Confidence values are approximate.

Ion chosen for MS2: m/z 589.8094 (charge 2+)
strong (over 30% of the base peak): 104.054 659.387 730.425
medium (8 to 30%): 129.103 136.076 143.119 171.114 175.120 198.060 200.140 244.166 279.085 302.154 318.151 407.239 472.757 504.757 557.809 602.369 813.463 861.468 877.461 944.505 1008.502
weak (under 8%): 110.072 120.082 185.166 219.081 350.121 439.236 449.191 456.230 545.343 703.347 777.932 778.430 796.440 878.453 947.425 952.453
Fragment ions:
104.05 Imm-M
143.12 a2
171.11 b2
175.12 y1
219.08 internal M[+15.9949]A
279.09 internal MM[+15.9949]
302.15 b3
350.12 internal MM[+15.9949]A
439.24 y9^2
449.19 b4
456.23 b5-CH4SO
472.76 y10-CH4SO^2
504.76 y10^2
545.34 y5
557.81 parent-CH4SO^2
602.37 y6
659.39 y7
730.43 y8
813.46 y9-CH4SO
877.46 y9
944.51 y10-CH4SO
1008.50 y10
Top candidate: GIMM[+15.9949]AGGGSLLR
Match probability: 0.70
Alternative assignments: GIM[+15.9949]MAGGGSLLR 0.30
Protein: Cell shape-determining protein MreB (mreB, A0A8S0W1K4) | Location: 280-291 | Taxon: Acididesulfobacillus acetoxydans | Measured neutral mass: 1177.604 Da

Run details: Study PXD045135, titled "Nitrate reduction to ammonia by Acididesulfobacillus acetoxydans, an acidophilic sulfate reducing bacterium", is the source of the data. The analysed material came from Acididesulfobacillus acetoxydans. The sample: strain: DSM 29876; material: cells; medium: anoxic basal medium with glycerol and yeast extract; time: mid-exponential phase; treatment: nitrate as electron acceptor (20 mM nitrate). enzyme=trypsin. Mass spectrometer Orbitrap Exploris 480, fragmentation HCD.